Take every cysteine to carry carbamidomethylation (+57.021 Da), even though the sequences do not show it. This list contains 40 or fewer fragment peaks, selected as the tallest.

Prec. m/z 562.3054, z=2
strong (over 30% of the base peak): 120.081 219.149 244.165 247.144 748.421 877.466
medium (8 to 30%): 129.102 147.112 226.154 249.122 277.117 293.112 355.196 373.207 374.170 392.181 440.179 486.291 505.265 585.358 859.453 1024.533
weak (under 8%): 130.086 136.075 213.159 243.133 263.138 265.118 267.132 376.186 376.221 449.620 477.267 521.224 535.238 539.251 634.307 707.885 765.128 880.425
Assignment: VFEYVLEPK
Confidence: 0.99
Molecular formula: C55H82N10O15
Precursor mass error: +0.1 ppm
Bonds covered: 8 of 8
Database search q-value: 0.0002
Neutral mass: 1122.596 Da
Order not shown by the fragments: none
Explained peaks: 219.149 (a2+) | 120.081 (imm F) | 244.165 (y2+) | 877.466 (y7+) | 748.421 (y6+) | 247.144 (b2+) | 1024.533 (y8+) | 355.196 (y3-H2O+) | 585.358 (y5+) | 277.117 (internal-FE) | 486.291 (y4+) | 392.181 (internal-EYV) | 293.112 (internal-EY) | 374.170 (internal-EYV-H2O) | 147.112 (y1+) | 226.154 (y2-H2O+) | 249.122 (internal-FE-CO) | 505.265 (internal-EYVL) | 373.207 (y3+) | 129.102 (y1-H2O+) | 859.453 (y7-H2O+) | 440.179 (internal-FEY) | 376.221 (internal-YVL) | 243.133 (internal-LE) | 376.186 (b3+) | 265.118 (internal-EY-CO) | 136.075 (imm Y) | 263.138 (internal-YV) | 130.086 (y1-NH3+) | 213.159 (internal-VL) | 539.251 (b4+)

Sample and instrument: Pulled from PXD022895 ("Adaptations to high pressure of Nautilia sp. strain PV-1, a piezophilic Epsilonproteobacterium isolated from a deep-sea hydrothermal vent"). The sample was taken from Nautilia sp. PV-1. Experimental condition: strain: PV-1; material: cells; genome: NZ_CP026530. Proteolysis: trypsin. Instrument: Q Exactive HF.